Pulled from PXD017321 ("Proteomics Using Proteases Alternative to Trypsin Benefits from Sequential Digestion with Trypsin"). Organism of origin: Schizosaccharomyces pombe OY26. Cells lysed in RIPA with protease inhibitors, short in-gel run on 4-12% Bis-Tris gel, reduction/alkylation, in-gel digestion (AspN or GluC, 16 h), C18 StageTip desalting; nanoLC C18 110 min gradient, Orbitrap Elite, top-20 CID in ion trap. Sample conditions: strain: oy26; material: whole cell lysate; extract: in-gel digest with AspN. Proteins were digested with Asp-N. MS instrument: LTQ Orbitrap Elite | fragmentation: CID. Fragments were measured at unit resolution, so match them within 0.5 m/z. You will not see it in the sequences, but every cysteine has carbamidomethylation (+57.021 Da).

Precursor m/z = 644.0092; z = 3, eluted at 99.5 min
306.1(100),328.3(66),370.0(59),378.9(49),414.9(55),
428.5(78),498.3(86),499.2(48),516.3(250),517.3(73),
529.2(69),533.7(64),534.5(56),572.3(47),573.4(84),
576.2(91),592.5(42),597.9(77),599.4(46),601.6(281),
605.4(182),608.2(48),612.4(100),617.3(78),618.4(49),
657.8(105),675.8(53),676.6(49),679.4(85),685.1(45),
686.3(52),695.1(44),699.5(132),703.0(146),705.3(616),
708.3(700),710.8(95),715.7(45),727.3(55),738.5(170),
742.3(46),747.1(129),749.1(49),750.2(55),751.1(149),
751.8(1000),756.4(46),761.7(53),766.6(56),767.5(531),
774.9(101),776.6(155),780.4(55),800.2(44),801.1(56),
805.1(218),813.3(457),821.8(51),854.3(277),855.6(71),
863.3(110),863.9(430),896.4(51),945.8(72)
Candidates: {"DKGIAACIEKNLTPITW": "90%"}
Mods: only the fixed ones; Formula: C86H140N22O26S; Mass error: +1.4 ppm; Share of listed intensity explained: 27%; Backbone bonds with an ion: 5 of 16; Taxon: Schizosaccharomyces pombe
Labelled peaks:
306.1(100) (y2),328.3(66) (?),370.0(59) (?),378.9(49) (?),414.9(55) (?),
428.5(78) (?),498.3(86) (y4-H2O),499.2(48) (?),516.3(250) (y4),517.3(73) (y4 iso1),
529.2(69) (?),533.7(64) (?),534.5(56) (?),572.3(47) (?),573.4(84) (?),
576.2(91) (b16+++),592.5(42) (?),597.9(77) (?),599.4(46) (?),601.6(281) (?),
605.4(182) (?),608.2(48) (?),612.4(100) (?),617.3(78) (y5),618.4(49) (?),
657.8(105) (b12++),675.8(53) (?),676.6(49) (?),679.4(85) (?),685.1(45) (?),
686.3(52) (?),695.1(44) (?),699.5(132) (?),703.0(146) (?),705.3(616) (?),
708.3(700) (b13++),710.8(95) (?),715.7(45) (?),727.3(55) (?),738.5(170) (?),
742.3(46) (?),747.1(129) (?),749.1(49) (?),750.2(55) (?),751.1(149) (?),
751.8(1000) (?),756.4(46) (b14++),761.7(53) (?),766.6(56) (?),767.5(531) (?),
774.9(101) (?),776.6(155) (?),780.4(55) (?),800.2(44) (?),801.1(56) (?),
805.1(218) (?),813.3(457) (b15++),821.8(51) (?),854.3(277) (?),855.6(71) (?),
863.3(110) (?),863.9(430) (b16++),896.4(51) (?),945.8(72) (?)